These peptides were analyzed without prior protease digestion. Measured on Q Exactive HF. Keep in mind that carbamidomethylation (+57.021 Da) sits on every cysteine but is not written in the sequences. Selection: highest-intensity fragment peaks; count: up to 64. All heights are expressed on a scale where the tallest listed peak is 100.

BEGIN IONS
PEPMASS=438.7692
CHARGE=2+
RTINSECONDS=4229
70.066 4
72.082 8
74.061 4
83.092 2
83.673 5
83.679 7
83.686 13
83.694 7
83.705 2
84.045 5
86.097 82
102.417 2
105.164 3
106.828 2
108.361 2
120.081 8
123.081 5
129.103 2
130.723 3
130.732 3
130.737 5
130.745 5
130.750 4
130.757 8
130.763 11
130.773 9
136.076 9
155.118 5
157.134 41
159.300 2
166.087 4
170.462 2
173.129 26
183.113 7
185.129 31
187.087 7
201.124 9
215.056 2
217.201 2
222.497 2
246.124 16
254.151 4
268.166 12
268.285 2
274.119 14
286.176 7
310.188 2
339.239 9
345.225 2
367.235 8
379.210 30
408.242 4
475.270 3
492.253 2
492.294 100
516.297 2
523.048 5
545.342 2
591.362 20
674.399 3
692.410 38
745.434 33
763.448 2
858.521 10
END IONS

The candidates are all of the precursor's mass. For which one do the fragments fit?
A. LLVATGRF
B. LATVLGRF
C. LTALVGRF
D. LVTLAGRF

The answer is B.

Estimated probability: 99%
Marked peaks: 72.082 [immonium V]; 74.061 [immonium T]; 86.097 [immonium L/I]; 120.081 [immonium F]; 157.134 [a2]; 166.087 [y1]; 173.129 [int TV-CO]; 183.113 [int TV-H2O]; 185.129 [b2]; 201.124 [int TV]; 268.166 [b3-H2O]; 286.176 [b3]; 367.235 [b4-H2O]; 379.210 [y3]; 475.270 [y4-NH3]; 492.294 [y4]; 591.362 [y5]; 674.399 [y6-H2O]; 692.410 [y6]; 745.434 [y7-H2O]; 763.448 [y7]